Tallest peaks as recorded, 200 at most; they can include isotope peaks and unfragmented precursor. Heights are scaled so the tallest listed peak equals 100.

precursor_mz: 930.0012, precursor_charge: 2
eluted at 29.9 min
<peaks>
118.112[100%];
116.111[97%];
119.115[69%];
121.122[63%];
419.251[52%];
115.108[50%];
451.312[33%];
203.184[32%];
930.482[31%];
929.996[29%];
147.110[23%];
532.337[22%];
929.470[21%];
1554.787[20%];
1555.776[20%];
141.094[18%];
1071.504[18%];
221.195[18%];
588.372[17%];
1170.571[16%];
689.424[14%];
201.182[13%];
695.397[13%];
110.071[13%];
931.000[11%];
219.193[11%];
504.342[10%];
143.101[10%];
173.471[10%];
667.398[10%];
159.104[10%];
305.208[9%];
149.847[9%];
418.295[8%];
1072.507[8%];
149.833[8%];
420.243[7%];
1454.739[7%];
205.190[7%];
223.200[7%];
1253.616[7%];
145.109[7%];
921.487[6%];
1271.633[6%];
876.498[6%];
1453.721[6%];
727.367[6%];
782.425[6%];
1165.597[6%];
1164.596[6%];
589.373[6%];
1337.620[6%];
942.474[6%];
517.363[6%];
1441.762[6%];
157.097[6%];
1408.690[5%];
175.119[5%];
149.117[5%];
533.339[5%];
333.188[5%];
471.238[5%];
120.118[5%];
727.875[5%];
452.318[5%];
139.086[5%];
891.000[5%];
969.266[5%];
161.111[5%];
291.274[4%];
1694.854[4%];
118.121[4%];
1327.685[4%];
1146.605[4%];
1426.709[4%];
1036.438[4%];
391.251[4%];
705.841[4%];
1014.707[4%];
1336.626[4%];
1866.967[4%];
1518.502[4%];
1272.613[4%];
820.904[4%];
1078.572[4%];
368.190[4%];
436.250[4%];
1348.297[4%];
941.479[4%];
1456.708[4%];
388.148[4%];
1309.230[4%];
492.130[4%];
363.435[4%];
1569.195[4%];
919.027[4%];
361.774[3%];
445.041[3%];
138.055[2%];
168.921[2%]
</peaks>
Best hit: [iTRAQ8plex]-NLYSC[Carbamidomethyl]EVTHK[iTRAQ8plex] (near certain, 99%)
Elemental formula: C67[13C]14H131N21[15N]2O24S
Calculated mass: 1857.9868 Da
Fragment annotation:
Imm-H	110.071
tag reporter	115.108
tag reporter	116.111
tag reporter	118.112
tag reporter	118.121
tag reporter	119.115
tag reporter	120.118
tag reporter	121.122
a1+	391.251
b1+	419.251
y1+	451.312
y1+ isotope	452.318
a2+	504.342
b2+	532.337
b2+ isotope	533.339
y2+	588.372
y2+ isotope	589.373
a3+	667.398
y3+	689.424
b3+	695.397
b4+	782.425
p-NH3++	921.487
p++	929.996
b5+	942.474
b6+	1071.504
b6+ isotope	1072.507
y7-H2O+	1146.605
y7+	1164.596
y7+ isotope	1165.597
b7+	1170.571
b8-H2O+	1253.616
b8+	1271.633
y8+	1327.685
b9+	1408.690

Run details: The sample was obtained from Sus scrofa domesticus. Recorded for this sample: run type: fraction series; strain: Duroc x Landrace x Large White crossbred; material: longissimus dorsi skeletal muscle; multiplexed diets: control (1.31% lysine), lysine deficiency (0.83% lysine), lysine rescue, pooled reference; fraction: 12. Enzyme: trypsin. Fragmentation by HCD; spectra measured on Orbitrap Fusion.